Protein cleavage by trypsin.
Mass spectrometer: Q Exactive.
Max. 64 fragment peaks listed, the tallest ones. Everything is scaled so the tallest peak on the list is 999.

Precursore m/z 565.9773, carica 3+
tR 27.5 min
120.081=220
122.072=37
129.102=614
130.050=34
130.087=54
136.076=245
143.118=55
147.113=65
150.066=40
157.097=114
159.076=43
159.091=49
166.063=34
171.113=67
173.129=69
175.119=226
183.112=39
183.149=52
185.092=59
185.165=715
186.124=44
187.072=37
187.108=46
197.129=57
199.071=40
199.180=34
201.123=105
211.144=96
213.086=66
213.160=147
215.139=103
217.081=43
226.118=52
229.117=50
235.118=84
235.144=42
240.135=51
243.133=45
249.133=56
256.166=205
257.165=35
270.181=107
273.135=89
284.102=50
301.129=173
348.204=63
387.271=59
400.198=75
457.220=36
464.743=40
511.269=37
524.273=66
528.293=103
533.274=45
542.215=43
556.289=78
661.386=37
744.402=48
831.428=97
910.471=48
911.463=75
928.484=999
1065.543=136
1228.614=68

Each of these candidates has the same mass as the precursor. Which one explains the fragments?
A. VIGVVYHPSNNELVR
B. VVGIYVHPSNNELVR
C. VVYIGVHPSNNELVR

The answer is A. b and y ion matches: 11 for A, 9 for B and 8 for C.

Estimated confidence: near certain
Labelled peaks: 129.102 int GV-CO, 136.076 imm(Y), 143.118 int IG-CO, 157.097 int GV, 171.113 int IG, 175.119 y1+, 185.092 int PS, 185.165 a2+, 213.160 b2+, 215.139 int EL-CO, 235.118 int HP, 243.133 int EL, 256.166 int GVV, 270.181 b3+, 273.135 int YH-CO, 301.129 int YH, 387.271 y3+, 400.198 int VYH, 464.743 y8++, 524.273 y9-H2O++, 533.274 y9++, 744.402 y6+, 831.428 y7+, 910.471 y8-H2O+, 911.463 y8-NH3+, 928.484 y8+, 1065.543 y9+, 1228.614 y10+